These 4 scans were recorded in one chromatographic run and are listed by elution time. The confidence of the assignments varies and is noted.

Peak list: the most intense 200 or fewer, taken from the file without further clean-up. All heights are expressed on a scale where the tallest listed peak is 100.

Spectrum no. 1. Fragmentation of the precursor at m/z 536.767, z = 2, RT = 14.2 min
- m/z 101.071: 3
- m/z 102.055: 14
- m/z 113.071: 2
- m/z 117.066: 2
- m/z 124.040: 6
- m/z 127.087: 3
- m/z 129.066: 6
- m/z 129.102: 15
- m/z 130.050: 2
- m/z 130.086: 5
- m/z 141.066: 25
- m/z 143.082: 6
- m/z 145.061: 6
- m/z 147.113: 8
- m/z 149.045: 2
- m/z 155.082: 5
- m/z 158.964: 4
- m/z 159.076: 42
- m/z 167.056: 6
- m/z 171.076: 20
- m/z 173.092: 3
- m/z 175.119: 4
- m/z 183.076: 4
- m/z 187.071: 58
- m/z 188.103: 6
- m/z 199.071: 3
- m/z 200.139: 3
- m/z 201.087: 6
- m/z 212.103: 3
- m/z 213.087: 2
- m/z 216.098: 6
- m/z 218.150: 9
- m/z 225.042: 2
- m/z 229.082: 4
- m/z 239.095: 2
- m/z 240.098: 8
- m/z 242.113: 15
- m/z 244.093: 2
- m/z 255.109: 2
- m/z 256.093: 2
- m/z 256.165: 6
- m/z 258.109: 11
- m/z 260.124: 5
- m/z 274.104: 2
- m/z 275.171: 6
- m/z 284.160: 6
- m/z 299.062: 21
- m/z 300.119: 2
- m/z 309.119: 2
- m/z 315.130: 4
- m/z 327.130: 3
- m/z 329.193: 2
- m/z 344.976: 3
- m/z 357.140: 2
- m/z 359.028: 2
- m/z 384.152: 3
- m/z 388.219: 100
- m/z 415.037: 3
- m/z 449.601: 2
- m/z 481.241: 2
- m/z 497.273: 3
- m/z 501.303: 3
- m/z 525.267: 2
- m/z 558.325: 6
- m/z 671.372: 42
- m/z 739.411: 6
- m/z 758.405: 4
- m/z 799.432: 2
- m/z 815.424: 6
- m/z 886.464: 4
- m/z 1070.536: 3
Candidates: none found

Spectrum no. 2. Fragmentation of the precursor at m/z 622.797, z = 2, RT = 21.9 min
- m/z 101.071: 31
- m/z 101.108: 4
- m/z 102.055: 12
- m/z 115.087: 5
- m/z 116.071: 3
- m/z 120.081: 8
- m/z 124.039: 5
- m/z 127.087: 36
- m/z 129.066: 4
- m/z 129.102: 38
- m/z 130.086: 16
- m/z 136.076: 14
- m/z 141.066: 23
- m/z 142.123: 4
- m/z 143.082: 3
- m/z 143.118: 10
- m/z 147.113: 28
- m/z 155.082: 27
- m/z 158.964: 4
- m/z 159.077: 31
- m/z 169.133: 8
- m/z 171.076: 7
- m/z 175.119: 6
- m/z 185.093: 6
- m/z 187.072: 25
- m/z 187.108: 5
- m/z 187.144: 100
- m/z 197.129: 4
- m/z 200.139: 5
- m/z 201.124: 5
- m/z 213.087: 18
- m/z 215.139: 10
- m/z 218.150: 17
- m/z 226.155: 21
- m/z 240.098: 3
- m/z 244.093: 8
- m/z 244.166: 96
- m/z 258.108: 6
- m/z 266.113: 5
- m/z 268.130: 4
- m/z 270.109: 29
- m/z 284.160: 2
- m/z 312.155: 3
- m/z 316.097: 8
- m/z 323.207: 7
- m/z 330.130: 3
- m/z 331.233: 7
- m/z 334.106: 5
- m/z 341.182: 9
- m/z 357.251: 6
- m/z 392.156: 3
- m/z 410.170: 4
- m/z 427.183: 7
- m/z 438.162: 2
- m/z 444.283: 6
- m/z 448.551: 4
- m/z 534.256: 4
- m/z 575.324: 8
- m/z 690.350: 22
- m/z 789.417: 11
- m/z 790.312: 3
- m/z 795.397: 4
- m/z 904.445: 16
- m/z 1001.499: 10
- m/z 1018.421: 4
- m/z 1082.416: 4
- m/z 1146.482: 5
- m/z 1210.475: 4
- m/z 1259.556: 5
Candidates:
1) GEGPDVDMSLPK - secure
Order taken from the database: G1-E2
Fragment annotation:
* 244.166 = y2
* 129.102 = y1-H2O
* 159.077 = a2
* 270.109 = internal-GPD
* 147.113 = y1
* 187.072 = b2
* 690.350 = y6
* 226.155 = y2-H2O
* 130.086 = y1-NH3
* 904.445 = y8
* 102.055 = imm(E)
* 789.417 = y7
* 1001.499 = y9
* 316.097 = internal-DMS-H2O
* 244.093 = b3
* 575.324 = y5
* 427.183 = internal-PDVD
* 357.251 = y3
* 444.283 = y4
* 334.106 = internal-DMS
* 101.108 = imm(K)
* 312.155 = internal-PDV
* 330.130 = internal-DVD
* 438.162 = b5-H2O

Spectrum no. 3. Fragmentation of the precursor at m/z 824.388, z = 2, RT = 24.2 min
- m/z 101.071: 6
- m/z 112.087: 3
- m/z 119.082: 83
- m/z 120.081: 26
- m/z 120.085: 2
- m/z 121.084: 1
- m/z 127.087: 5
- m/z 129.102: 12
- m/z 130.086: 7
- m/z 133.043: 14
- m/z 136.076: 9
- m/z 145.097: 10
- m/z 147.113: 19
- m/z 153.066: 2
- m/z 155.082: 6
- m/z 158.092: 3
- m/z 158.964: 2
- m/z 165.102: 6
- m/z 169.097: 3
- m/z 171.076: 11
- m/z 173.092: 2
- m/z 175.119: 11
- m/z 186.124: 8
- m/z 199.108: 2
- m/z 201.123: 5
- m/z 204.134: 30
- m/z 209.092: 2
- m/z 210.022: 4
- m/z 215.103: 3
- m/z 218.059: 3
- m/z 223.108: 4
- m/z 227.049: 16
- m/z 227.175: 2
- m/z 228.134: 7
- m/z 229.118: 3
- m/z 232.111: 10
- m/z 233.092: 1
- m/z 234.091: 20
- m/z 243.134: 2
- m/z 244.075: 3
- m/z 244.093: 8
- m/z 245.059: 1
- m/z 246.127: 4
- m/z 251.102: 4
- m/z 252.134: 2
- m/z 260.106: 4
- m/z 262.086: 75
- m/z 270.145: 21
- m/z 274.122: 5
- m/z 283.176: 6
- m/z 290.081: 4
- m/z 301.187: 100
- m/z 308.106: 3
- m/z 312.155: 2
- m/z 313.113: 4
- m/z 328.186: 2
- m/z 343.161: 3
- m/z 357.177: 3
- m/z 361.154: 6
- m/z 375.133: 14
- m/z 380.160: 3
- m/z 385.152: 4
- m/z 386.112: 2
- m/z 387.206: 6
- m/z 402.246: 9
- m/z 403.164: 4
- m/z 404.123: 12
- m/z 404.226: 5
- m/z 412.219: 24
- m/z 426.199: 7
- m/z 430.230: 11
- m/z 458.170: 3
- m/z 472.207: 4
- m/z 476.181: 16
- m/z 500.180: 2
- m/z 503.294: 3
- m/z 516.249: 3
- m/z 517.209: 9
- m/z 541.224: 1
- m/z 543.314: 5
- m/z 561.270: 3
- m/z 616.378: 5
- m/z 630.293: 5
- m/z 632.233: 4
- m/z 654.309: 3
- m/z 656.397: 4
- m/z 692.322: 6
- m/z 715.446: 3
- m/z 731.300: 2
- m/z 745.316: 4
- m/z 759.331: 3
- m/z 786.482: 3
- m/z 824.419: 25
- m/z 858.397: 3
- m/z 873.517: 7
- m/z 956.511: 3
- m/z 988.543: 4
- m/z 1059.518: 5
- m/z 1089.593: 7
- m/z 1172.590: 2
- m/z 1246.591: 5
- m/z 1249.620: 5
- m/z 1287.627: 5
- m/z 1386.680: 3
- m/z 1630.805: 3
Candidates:
1) TC(+57.02)VDINEC(+57.02)LLEPGK - secure
Order taken from the database: T1-C2, N6-C8
Fragment annotation:
* 301.187 = y3
* 262.086 = b2
* 204.134 = y2
* 412.219 = y4-H2O
* 234.091 = a2
* 147.113 = y1
* 476.181 = b4
* 133.043 = imm(C(cam))
* 375.133 = internal-C(+57.02)VD
* 404.123 = internal-NEC(+57.02)
* 129.102 = y1-H2O
* 430.230 = y4
* 517.209 = internal-INEC(+57.02)
* 186.124 = y2-H2O
* 130.086 = y1-NH3
* 361.154 = b3
* 387.206 = internal-C(+57.02)LL
* 283.176 = y3-H2O
* 1287.627 = y11
* 1059.518 = y9
* 543.314 = y5
* 403.164 = internal-EC(+57.02)L
* 385.152 = internal-EC(+57.02)L-H2O
* 472.207 = internal-DINE
* 656.397 = y6
* 343.161 = internal-DIN
* 516.249 = internal-EC(+57.02)LL
* 357.177 = internal-INE
* 458.170 = b4-H2O
* 244.075 = b2-H2O
* 328.186 = internal-VDI
* 386.112 = internal-NEC(+57.02)-H2O
* 1172.590 = y10

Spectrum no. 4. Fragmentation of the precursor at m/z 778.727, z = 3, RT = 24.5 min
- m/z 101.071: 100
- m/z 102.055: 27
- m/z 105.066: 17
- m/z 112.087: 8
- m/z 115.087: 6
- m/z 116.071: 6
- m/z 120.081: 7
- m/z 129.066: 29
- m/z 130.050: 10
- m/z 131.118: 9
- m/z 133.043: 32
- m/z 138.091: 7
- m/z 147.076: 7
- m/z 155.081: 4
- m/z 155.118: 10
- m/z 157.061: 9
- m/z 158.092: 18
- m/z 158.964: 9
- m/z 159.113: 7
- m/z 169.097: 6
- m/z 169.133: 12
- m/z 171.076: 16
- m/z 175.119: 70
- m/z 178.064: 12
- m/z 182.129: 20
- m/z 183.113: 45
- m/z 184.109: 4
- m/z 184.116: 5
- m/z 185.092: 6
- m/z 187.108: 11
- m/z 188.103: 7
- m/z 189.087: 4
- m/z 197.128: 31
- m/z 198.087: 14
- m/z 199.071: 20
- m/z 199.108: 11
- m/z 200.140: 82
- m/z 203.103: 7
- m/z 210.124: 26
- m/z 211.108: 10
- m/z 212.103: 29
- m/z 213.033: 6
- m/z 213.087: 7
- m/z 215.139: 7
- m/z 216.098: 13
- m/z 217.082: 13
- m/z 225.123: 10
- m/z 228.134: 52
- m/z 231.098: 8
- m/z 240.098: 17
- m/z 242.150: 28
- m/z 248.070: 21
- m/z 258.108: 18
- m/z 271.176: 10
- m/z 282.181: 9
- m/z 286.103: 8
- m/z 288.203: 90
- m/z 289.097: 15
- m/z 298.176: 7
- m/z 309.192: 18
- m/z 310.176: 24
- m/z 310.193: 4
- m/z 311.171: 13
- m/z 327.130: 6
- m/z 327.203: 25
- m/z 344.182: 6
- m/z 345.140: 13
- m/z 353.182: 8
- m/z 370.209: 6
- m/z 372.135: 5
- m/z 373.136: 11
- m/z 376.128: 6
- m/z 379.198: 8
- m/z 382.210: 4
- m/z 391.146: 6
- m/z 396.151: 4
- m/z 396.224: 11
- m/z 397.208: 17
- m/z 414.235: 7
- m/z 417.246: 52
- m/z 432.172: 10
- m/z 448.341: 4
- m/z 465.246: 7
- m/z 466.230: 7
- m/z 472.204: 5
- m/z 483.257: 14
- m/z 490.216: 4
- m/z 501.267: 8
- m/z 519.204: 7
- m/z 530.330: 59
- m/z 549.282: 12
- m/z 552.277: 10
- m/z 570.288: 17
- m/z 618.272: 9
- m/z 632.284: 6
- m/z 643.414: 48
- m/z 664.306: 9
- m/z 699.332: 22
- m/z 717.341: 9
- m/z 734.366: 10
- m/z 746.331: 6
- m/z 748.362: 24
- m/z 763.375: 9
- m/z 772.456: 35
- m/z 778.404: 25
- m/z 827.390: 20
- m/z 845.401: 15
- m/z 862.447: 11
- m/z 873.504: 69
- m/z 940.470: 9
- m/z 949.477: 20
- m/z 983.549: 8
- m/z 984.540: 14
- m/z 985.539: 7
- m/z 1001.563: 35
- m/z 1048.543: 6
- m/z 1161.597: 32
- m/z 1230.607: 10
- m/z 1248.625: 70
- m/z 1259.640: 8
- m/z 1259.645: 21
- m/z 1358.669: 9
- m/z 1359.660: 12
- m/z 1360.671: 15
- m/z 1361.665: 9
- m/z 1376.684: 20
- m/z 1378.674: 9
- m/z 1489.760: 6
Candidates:
1) QVVSSSEQLQSC(+57.02)QTEIIELR - secure
Order taken from the database: Q1-V2, S6-E7
Fragment annotation:
* 101.071 = a1
* 288.203 = y2
* 200.140 = a2
* 175.119 = y1
* 1248.625 = y10
* 873.504 = y7
* 530.330 = y4
* 228.134 = b2
* 417.246 = y3
* 643.414 = y5
* 1001.563 = y8
* 772.456 = y6
* 1161.597 = y9
* 133.043 = imm(C(cam))
* 242.150 = internal-QL
* 102.055 = imm(E)
* 210.124 = b2-H2O
* 327.203 = b3
* 310.176 = b3-NH3
* 699.332 = b7-H2O
* 248.070 = internal-SC(+57.02)
* 827.390 = b8-H2O
* 1376.684 = y11
* 199.071 = internal-SE-H2O
* 158.092 = y1-NH3
* 309.192 = b3-H2O
* 258.108 = internal-EQ
* 240.098 = internal-EQ-H2O
* 397.208 = b4-NH3
* 570.288 = b6-H2O
* 289.097 = internal-C(+57.02)Q
* 845.401 = b8
* 1360.671 = y11-NH3+i
* 198.087 = internal-QS-H2O
* 984.540 = y8-NH3
* 483.257 = b5-H2O
* 216.098 = internal-QS
* 345.140 = internal-SEQ
* 217.082 = internal-SE
* 1359.660 = y11-NH3
* 396.224 = b4-H2O
* 187.108 = internal-VS
* 211.108 = b2-NH3
* 1230.607 = y10-H2O
* 271.176 = y2-NH3
* 432.172 = internal-SSEQ
* 1358.669 = y11-H2O
* 717.341 = b7
* 1361.665 = y11-NH3+2i
* 940.470 = b9-H2O
* 112.087 = imm(R-NH3)
* 501.267 = b5
* 231.098 = internal-TE
* 983.549 = y8-H2O
* 985.539 = y8-NH3+i
* 203.103 = internal-TE-CO
* 159.113 = internal-VS-CO
* 188.103 = internal-QS-CO
* 414.235 = b4
* 213.087 = internal-TE-H2O
* 376.128 = internal-QSC(+57.02)
* 370.209 = internal-QLQ
* 327.130 = internal-SEQ-H2O
* 344.182 = internal-TEI
* 169.097 = internal-VS-H2O
* 1489.760 = y12
* 391.146 = internal-SSSE
* 310.193 = b3-H2O+i
* 189.087 = internal-SE-CO
Further peaks fit a co-eluting peptide: VPTPNVSVVDLTC(+57.02)R, 2+, precursor 778.91. Ions: b2 197.128, b3 298.176, y4 549.282, y5 664.306, y6 763.375, y7 862.447, y8 949.477, y9 1048.543, y11 1259.640

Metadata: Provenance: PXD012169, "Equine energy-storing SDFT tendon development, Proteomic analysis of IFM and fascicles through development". In terms of species, the sample is from Equus caballus. Conditions of this sample: material: superficial digital flexor tendon interfascicular matrix; time: 1-2 years. Proteins were digested with trypsin. Spectra were acquired on Q Exactive.